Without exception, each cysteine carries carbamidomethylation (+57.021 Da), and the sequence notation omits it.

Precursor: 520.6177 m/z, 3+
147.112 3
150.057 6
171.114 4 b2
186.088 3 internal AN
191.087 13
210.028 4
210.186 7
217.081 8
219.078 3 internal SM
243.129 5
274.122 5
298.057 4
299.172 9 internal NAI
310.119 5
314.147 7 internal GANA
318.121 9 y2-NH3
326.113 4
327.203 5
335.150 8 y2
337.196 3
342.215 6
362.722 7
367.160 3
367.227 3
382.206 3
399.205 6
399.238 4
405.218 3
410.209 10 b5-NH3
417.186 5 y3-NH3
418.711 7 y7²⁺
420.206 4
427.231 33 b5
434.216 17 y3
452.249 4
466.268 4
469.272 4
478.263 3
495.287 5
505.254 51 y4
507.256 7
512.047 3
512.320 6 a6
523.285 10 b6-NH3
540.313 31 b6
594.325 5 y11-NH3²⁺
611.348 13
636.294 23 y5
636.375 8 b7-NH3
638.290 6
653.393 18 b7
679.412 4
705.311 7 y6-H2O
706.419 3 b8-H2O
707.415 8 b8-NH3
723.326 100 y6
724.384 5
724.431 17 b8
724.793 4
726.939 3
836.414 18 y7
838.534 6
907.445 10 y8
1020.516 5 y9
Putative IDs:
1. LGANAILAISMAVCR [confident, 99%]
Modified residues: only the fixed ones
Molecular formula: C66H118N20O19S2
Theoretical neutral mass: 1558.8324 Da
Mass error: -0.7 ppm
Matched intensity: 71%
Bond coverage: 10 of 14
Source protein: Enolase (ENO, Q8IJN7)
Observed mass: 1558.831 Da
Residues whose order the peaks leave open: L1-G2, A3-A5, C14-R15

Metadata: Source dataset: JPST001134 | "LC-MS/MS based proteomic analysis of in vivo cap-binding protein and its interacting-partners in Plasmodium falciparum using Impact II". Derived from Plasmodium falciparum 3D7. Conditions of this sample: strain: 3D7. The enzyme used for digestion was trypsin. Tandem mass spectra were obtained on impact II.